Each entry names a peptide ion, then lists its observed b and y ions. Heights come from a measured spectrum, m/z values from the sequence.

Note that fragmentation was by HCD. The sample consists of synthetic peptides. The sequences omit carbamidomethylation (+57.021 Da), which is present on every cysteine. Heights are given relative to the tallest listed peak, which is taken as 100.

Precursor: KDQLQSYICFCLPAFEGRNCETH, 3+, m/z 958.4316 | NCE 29
mass=156.077, height=100 y1+
mass=244.129, height=11 b2+
mass=257.124, height=33 y2+
mass=372.188, height=11 b3+
mass=386.167, height=4 y3+
mass=437.185, height=9 y7++
mass=485.272, height=13 b4+
mass=488.759, height=7 b8++
mass=568.774, height=14 b9++
mass=575.241, height=8 y9++
mass=613.330, height=14 b5+
mass=642.308, height=8 b10++
mass=659.286, height=82 y11++
mass=700.362, height=8 b6+
mass=715.828, height=9 y12++
mass=722.323, height=7 b11++
mass=863.426, height=16 b7+
mass=869.377, height=7 y14++
mass=873.363, height=22 y7+
mass=949.393, height=16 y15++
mass=976.510, height=35 b8+
mass=1002.406, height=12 y8+
mass=1005.935, height=10 y16++
mass=1087.466, height=5 y17++
mass=1130.982, height=8 y18++
mass=1136.541, height=12 b9+
mass=1149.474, height=13 y9+
mass=1195.012, height=5 y19++
mass=1220.511, height=9 y10+
mass=1283.609, height=11 b10+
mass=1317.564, height=71 y11+
mass=1443.640, height=4 b11+

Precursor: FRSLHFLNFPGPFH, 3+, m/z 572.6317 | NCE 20
mass=156.077, height=25 y1+
mass=229.113, height=3 y4++
mass=277.640, height=14 y5++
mass=321.180, height=18 b5++
mass=351.174, height=5 y6++
mass=394.714, height=46 b6++
mass=400.198, height=5 y3+
mass=451.256, height=40 b7++
mass=457.219, height=6 y4+
mass=508.277, height=53 b8++
mass=538.272, height=11 y9++
mass=554.272, height=100 y5+
mass=581.811, height=89 b9++
mass=630.338, height=4 b10++
mass=641.352, height=20 b5+
mass=658.849, height=5 b11++
mass=701.341, height=16 y6+
mass=707.375, height=3 b12++
mass=780.909, height=30 b13++
mass=788.420, height=5 b6+
mass=815.383, height=30 y7+
mass=928.468, height=21 y8+
mass=1075.536, height=3 y9+
mass=1162.616, height=4 b9+

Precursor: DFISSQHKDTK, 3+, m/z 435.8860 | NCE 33
mass=147.113, height=50 y1+
mass=248.160, height=88 y2+
mass=263.103, height=28 b2+
mass=314.674, height=6 y5++
mass=363.187, height=16 y3+
mass=422.220, height=21 y7++
mass=465.736, height=100 y8++
mass=472.235, height=7 b8++
mass=491.282, height=11 y4+
mass=522.278, height=48 y9++
mass=628.341, height=23 y5+
mass=843.432, height=9 y7+
mass=930.464, height=17 y8+

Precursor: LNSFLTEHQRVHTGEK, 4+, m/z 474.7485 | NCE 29
mass=147.113, height=47 y1+
mass=228.134, height=20 b2+
mass=333.177, height=8 y3+
mass=434.225, height=15 y4+
mass=441.225, height=13 y11+++
mass=462.235, height=5 b4+
mass=477.759, height=8 y8++
mass=478.920, height=36 y12+++
mass=521.939, height=8 b13+++
mass=527.943, height=17 y13+++
mass=546.289, height=33 y9++
mass=556.953, height=31 y14+++
mass=571.283, height=7 y5+
mass=583.960, height=8 b15+++
mass=594.968, height=16 y15+++
mass=610.810, height=62 y10++
mass=661.334, height=93 y11++
mass=717.876, height=100 y12++
mass=791.410, height=30 y13++
mass=834.926, height=6 y14++

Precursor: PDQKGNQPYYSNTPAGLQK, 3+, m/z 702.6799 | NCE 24
mass=147.113, height=8 y1+
mass=213.087, height=12 b2+
mass=275.171, height=10 y2+
mass=307.187, height=9 y6++
mass=320.656, height=1 b6++
mass=341.146, height=11 b3+
mass=357.711, height=3 y7++
mass=384.685, height=12 b7++
mass=388.255, height=2 y3+
mass=433.212, height=21 b8++
mass=445.277, height=9 y4+
mass=458.248, height=2 y9++
mass=469.241, height=8 b4+
mass=514.743, height=57 b9++
mass=516.314, height=4 y5+
mass=526.262, height=2 b5+
mass=539.780, height=10 y10++
mass=596.275, height=47 b10++
mass=613.367, height=100 y6+
mass=639.791, height=18 b11++
mass=640.305, height=22 b6+
mass=669.838, height=70 y12++
mass=696.813, height=18 b12++
mass=714.414, height=32 y7+
mass=747.336, height=32 b13++
mass=768.363, height=54 b7+
mass=828.457, height=35 y8+
mass=859.892, height=2 b16++
mass=883.447, height=4 y16++
mass=915.489, height=79 y9+
mass=947.476, height=10 y17++
mass=980.463, height=5 b18++
mass=1004.990, height=7 y18++
mass=1028.480, height=10 b9+
mass=1078.553, height=63 y10+
mass=1191.543, height=5 b10+
mass=1241.616, height=10 y11+
mass=1278.575, height=2 b11+
mass=1338.669, height=10 y12+
mass=1392.618, height=2 b12+

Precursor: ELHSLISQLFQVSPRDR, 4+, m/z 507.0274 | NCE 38
mass=175.119, height=34 y1+
mass=243.134, height=2 b2+
mass=272.154, height=5 y4++
mass=290.146, height=3 y2+
mass=315.670, height=8 y5++
mass=335.514, height=1 y8+++
mass=365.204, height=16 y6++
mass=373.209, height=1 y9+++
mass=380.193, height=21 b3+
mass=429.233, height=33 y7++
mass=467.225, height=23 b4+
mass=502.767, height=100 y8++
mass=520.295, height=3 y13+++
mass=543.300, height=3 y4+
mass=559.309, height=57 y9++
mass=579.321, height=1 b15+++
mass=580.309, height=27 b5+
mass=623.339, height=14 y10++
mass=630.332, height=8 y5+
mass=666.855, height=20 y11++
mass=693.393, height=14 b6+
mass=729.400, height=4 y6+
mass=780.425, height=3 b7+
mass=857.459, height=2 y7+
mass=908.484, height=4 b8+
mass=948.526, height=1 y16++
mass=1004.527, height=3 y8+